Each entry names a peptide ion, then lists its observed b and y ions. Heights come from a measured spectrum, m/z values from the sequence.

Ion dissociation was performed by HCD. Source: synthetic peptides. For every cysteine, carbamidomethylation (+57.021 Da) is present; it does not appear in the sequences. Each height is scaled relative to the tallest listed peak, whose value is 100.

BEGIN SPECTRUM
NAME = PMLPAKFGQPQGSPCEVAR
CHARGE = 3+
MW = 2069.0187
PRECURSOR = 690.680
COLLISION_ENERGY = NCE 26
mz | RA | assignment
:-: | :-: | :-:
175.1190 | 3 | y1
229.1005 | 35 | b2
342.1846 | 20 | b3
345.2245 | 1 | y3
366.1789 | 3 | y6++
485.7626 | 1 | b9++
510.2745 | 2 | b5
550.7613 | 27 | y10++
598.3182 | 4 | b11++
626.8290 | 1 | b12++
670.3450 | 4 | b13++
731.3505 | 15 | y6
780.8830 | 3 | y14++
798.8867 | 3 | b15++
816.4016 | 3 | y15++
818.3825 | 4 | y7
864.9279 | 100 | y16++
875.4040 | 16 | y8
921.4700 | 42 | y17++
970.5179 | 12 | b9
986.9902 | 10 | y18++
1003.4626 | 2 | y9
1100.5153 | 18 | y10
1228.5739 | 2 | y11
1285.5953 | 2 | y12
1339.6827 | 1 | b13
1432.6638 | 1 | y13
END SPECTRUM

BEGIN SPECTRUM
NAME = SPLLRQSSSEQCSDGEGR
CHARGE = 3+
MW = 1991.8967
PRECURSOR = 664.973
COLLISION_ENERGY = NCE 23
mz | RA | assignment
:-: | :-: | :-:
232.1404 | 11 | y2
298.1761 | 11 | b3
390.6507 | 33 | y7++
418.2045 | 22 | y4
454.6800 | 33 | y8++
533.2314 | 33 | y5
543.2829 | 56 | b10++
562.7173 | 22 | y10++
607.3122 | 89 | b11++
620.2634 | 89 | y6
687.3275 | 67 | b12++
730.8436 | 11 | b13++
780.2941 | 100 | y7
788.3570 | 22 | b14++
791.8292 | 33 | y14++
848.3712 | 33 | y15++
869.4839 | 22 | b8
881.3890 | 11 | b16++
904.9132 | 33 | y16++
908.3527 | 44 | y8
956.5160 | 11 | b9
1085.5586 | 33 | b10
1213.6172 | 11 | b11
END SPECTRUM

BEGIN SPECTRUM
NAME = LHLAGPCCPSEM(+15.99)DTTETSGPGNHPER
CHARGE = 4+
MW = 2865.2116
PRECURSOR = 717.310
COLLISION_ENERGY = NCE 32
mz | RA | assignment
:-: | :-: | :-:
175.1190 | 41 | y1
251.1503 | 57 | b2
269.6403 | 7 | y4++
295.1765 | 19 | b6++
304.1616 | 6 | y2
364.2343 | 48 | b3
375.1918 | 25 | b7++
401.2143 | 86 | y3
403.6988 | 23 | y7++
432.2096 | 36 | y8++
435.2714 | 36 | b4
455.2071 | 10 | b8++
475.7256 | 15 | y9++
492.2929 | 73 | b5
526.2494 | 33 | y10++
538.2732 | 30 | y4
589.3456 | 18 | b6
590.7707 | 18 | y11++
641.2946 | 33 | y12++
652.3162 | 19 | y5
653.2780 | 58 | y18+++
691.8184 | 27 | y13++
706.6215 | 7 | y19+++
709.3376 | 11 | y6
749.3763 | 69 | b7
806.3904 | 42 | y7
822.8495 | 33 | y15++
863.4119 | 51 | y8
887.3708 | 16 | y16++
909.4070 | 76 | b8
930.8868 | 28 | y17++
950.4438 | 49 | y9
979.4133 | 100 | y18++
1051.4916 | 48 | y10
1059.4286 | 8 | y19++
1180.5342 | 17 | y11
1222.5343 | 12 | b11
1281.5818 | 10 | y12
1382.6295 | 12 | y13
END SPECTRUM

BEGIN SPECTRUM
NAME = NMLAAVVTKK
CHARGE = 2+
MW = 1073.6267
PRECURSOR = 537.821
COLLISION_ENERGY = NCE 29
mz | RA | assignment
:-: | :-: | :-:
147.1128 | 7 | y1
246.0907 | 68 | b2
275.2078 | 6 | y2
359.1747 | 45 | b3
376.2554 | 14 | y3
415.2789 | 12 | y8++
430.2119 | 8 | b4
475.3239 | 12 | y4
480.7992 | 10 | y9++
501.2490 | 4 | b5
574.3923 | 13 | y5
600.3174 | 3 | b6
645.4294 | 36 | y6
716.4665 | 97 | y7
829.5505 | 100 | y8
960.5911 | 3 | y9
END SPECTRUM

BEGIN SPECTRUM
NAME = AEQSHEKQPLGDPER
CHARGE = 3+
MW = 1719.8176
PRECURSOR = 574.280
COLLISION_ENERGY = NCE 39
mz | RA | assignment
:-: | :-: | :-:
175.1190 | 21 | y1
201.0870 | 11 | b2
304.1616 | 1 | y2
329.1456 | 2 | b3
392.2034 | 4 | y7++
401.2143 | 100 | y3
416.1776 | 2 | b4
469.7200 | 2 | b8++
516.2413 | 2 | y4
553.2365 | 4 | b5
573.2627 | 25 | y5
682.2791 | 9 | b6
686.3468 | 13 | y6
783.3995 | 31 | y7
810.3741 | 6 | b7
911.4581 | 3 | y8
938.4326 | 3 | b8
1039.5531 | 3 | y9
1168.5957 | 2 | y10
END SPECTRUM

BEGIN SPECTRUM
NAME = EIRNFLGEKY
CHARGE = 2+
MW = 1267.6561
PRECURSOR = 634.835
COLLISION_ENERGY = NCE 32
mz | RA | assignment
:-: | :-: | :-:
182.0812 | 7 | y1
243.1339 | 1 | b2
310.1761 | 32 | y2
399.2350 | 7 | b3
439.2187 | 2 | y3
496.2402 | 7 | y4
513.2780 | 5 | b4
544.2984 | 4 | b9++
570.3140 | 7 | y9++
609.3243 | 3 | y5
660.3464 | 17 | b5
773.4304 | 37 | b6
830.4519 | 45 | b7
959.4945 | 100 | b8
1026.5367 | 3 | y8
1087.5895 | 6 | b9
END SPECTRUM